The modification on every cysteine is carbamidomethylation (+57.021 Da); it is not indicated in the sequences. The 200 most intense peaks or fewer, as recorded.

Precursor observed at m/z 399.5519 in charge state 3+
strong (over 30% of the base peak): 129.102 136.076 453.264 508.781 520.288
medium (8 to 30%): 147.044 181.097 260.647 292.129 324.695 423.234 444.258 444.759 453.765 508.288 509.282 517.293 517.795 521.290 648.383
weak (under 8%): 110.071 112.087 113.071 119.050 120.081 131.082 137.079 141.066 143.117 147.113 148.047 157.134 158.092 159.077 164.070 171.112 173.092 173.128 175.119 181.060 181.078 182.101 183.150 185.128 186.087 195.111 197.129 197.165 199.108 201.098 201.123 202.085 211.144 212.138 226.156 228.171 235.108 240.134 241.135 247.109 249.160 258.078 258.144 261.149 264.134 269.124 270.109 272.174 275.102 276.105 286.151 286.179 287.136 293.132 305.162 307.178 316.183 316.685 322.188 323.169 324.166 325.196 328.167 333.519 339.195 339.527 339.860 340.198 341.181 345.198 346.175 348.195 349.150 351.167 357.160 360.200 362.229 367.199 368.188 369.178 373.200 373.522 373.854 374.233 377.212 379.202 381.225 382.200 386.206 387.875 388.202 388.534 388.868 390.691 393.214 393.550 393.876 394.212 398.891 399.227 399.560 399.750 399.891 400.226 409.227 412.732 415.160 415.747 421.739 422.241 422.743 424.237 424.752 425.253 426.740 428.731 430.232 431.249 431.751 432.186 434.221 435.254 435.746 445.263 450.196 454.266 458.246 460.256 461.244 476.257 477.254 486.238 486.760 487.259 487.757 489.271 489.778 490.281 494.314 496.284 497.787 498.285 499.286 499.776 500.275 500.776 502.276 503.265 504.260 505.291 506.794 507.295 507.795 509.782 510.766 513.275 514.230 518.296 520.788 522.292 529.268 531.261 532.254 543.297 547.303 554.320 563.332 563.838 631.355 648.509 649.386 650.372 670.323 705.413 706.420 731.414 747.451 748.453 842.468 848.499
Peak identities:
m/z 175.119: y1+ +R
m/z 322.188: y2+ +F
m/z 423.234: y3+ +T
m/z 520.288: y4+ +P
m/z 260.647: y4++
m/z 648.383: y5+ +K
m/z 324.695: y5++
m/z 747.451: y6+ +V
m/z 374.233: y6++
m/z 848.499: y7+ +T
m/z 424.752: y7++
m/z 453.264: y8++ +G
m/z 517.293: y9++ +Q
m/z 345.198: y9+++
m/z 292.129: b2+ +YQ
m/z 349.150: b3+ +G
m/z 450.196: b4+ +T
m/z 158.092: y1-NH3+
m/z 305.162: y2-NH3+
m/z 502.276: y4-H2O+
m/z 503.265: y4-NH3+
m/z 631.355: y5-NH3+
m/z 316.183: y5-NH3++
m/z 415.747: y7-H2O++
m/z 444.258: y8-H2O++
m/z 508.288: y9-H2O++
m/z 508.781: y9-NH3++
m/z 275.102: b2-NH3+
m/z 432.186: b4-H2O+
m/z 531.261: b5-H2O+
m/z 264.134: a2+
m/z 393.550: precursor-H2O+++
m/z 393.876: precursor-NH3+++
m/z 131.082: int. GT-CO
m/z 141.066: int. GT-H2O
m/z 159.077: int. GT
m/z 171.112: int. PT-CO
m/z 173.128: int. TV-CO
m/z 181.097: int. PT-H2O
m/z 186.087: int. QG
m/z 199.108: int. PT
m/z 201.123: int. TV
m/z 226.156: int. KP
m/z 228.171: int. VK
m/z 240.134: int. GTV-H2O
m/z 258.144: int. GTV
m/z 269.124: int. QGT-H2O
m/z 287.136: int. QGT
m/z 328.167: int. PTF-H2O
m/z 346.175: int. PTF
m/z 386.206: int. QGTV
m/z 112.087: Imm-R-NH3
m/z 120.081: Imm-F
m/z 136.076: Imm-Y
m/z 137.079: Imm-Y iso1
m/z 182.101: int. PT-H2O iso1
m/z 241.135: int. GTV-H2O iso1
m/z 261.149: y4++ iso1
m/z 276.105: b2-NH3+ iso1
m/z 293.132: b2+ iso1
m/z 316.685: y5-NH3++ iso1
m/z 325.196: y5++ iso1
m/z 394.212: precursor-NH3+++ iso1
m/z 424.237: y3+ iso1
m/z 425.253: y7++ iso1
m/z 444.759: y8-H2O++ iso1
m/z 445.263: y8-H2O++ iso2
m/z 453.765: y8++ iso1
m/z 454.266: y8++ iso2
m/z 509.282: y9-NH3++ iso1
m/z 509.782: y9-NH3++ iso2
m/z 517.795: y9++ iso1
m/z 518.296: y9++ iso2
m/z 521.290: y4+ iso1
m/z 522.292: y4+ iso2
m/z 649.386: y5+ iso1
m/z 748.453: y6+ iso1
First choice: YQGTVKPTFR
Probability correct: 99%
Not ruled out: none found
Formula: C55H85N15O15; Intensity explained: 73%; Neutral mass: 1195.634 Da

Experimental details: Tandem mass spectra were obtained by HCD. The peptides are synthetic standards.